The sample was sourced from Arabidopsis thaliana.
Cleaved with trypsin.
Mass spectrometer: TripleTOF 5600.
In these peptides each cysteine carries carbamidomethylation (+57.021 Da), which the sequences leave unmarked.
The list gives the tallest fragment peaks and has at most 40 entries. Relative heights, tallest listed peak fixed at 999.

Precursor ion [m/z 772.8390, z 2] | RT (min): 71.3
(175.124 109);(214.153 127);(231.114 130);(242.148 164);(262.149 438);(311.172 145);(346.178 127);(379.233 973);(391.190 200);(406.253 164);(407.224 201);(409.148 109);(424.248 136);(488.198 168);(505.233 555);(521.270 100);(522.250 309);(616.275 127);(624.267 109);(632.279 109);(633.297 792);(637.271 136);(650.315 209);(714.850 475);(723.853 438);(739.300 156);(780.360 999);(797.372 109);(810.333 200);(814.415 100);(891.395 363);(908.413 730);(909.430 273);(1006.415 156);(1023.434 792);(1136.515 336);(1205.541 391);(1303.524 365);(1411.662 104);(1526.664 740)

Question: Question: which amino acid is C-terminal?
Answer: R (arginine).

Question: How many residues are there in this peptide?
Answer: Number of residues: 12.

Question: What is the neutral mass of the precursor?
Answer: 1543.663 Da, obtained as 2 × (m/z − 1.00728).

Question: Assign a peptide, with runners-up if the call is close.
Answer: QLS(+79.97)LDQFQNESR
Confidence in the match: 0.99

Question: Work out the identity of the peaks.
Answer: y6 (780.360) | y5 (633.297) | y8 (1023.434) | y7 (908.413) | y4 (505.233) | prec-H3PO4^2+ (723.853) | y2 (262.149) | y10-H3PO4 (1205.541) | y10 (1303.524) | y7-NH3 (891.395) | y9 (1136.515) | y3 (391.190) | y4-NH3 (488.198) | b2 (242.148) | y8-NH3 (1006.415) | b3-H3PO4 (311.172) | b4-H3PO4 (424.248) | a2 (214.153) | y5-NH3 (616.275) | b3 (409.148) | b7-H3PO4 (814.415)

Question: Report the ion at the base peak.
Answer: That peak, m/z 780.360, is y6: the last 6 residues (FQNESR), charge 1+.